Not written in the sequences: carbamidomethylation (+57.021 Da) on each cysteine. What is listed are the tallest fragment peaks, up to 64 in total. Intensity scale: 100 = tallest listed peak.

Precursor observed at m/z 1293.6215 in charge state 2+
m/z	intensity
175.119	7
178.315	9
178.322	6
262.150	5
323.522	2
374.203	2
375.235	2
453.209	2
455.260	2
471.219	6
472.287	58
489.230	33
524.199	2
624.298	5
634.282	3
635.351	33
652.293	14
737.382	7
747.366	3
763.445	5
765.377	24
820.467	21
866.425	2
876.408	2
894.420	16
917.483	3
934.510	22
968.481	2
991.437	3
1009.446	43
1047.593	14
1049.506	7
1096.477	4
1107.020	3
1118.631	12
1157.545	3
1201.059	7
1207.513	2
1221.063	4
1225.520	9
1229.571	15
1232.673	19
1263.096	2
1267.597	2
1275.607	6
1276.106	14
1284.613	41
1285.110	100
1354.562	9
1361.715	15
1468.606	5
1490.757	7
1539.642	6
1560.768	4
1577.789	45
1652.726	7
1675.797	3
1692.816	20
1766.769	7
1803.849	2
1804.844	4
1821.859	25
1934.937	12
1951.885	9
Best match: KGSTDYIEDSEENALNGKYPLSR, near certain
Modified residues: none; Elemental formula: C110H172N30O42; Calculated mass: 2585.2245 Da; Precursor error: +1.5 ppm; Cleavages seen: 22 of 22
Assigned peaks: 1285.11 = p-NH3(2+) | 472.29 = y4 | 1577.79 = y14 | 1009.45 = b9 | 1284.61 = p-H2O(2+) | 635.35 = y5 | 489.23 = b5 | 1821.86 = y16 | 765.38 = b7 | 934.51 = y8 | 820.47 = y7 | 1692.82 = y15 | 1232.67 = y11 | 894.42 = b8 | 1229.57 = y22(2+) | 1361.72 = y12 | 1047.59 = y9 | 652.29 = b6 | 1118.63 = y10 | 1934.94 = y17 | 1354.56 = b12 | 1225.52 = b11 | 1951.89 = b18 | 1652.73 = b15 | 1490.76 = y13 | 737.38 = a7 | 1201.06 = y21(2+) | 175.12 = y1 | 1049.51 = y18(2+) | 1766.77 = b16 | 1539.64 = b14 | 471.22 = b5-H2O | 1468.61 = b13 | 262.15 = y2 | 624.30 = a6 | 763.45 = y6 | 1096.48 = b10 | 1804.84 = y16-NH3 | 1221.06 = y22-NH3(2+) | 1560.77 = y14-NH3 | 1675.80 = y15-NH3 | 747.37 = b7-H2O | 1157.55 = y20(2+) | 917.48 = y8-NH3 | 991.44 = b9-H2O | 634.28 = b6-H2O | 1107.02 = y19(2+) | 1207.51 = b11-H2O | 1803.85 = y16-H2O | 455.26 = y4-NH3 | 876.41 = b8-H2O | 375.24 = y3 | 374.20 = b4 | 866.43 = a8

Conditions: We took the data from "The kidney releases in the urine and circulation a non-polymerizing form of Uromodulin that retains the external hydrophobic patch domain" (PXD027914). Sample details: organism: Homo sapiens; method: Orbitrap Fusion Lumos, trypsin digest, EThcD. Protease for the digest: trypsin. Precursors were fragmented using HCD.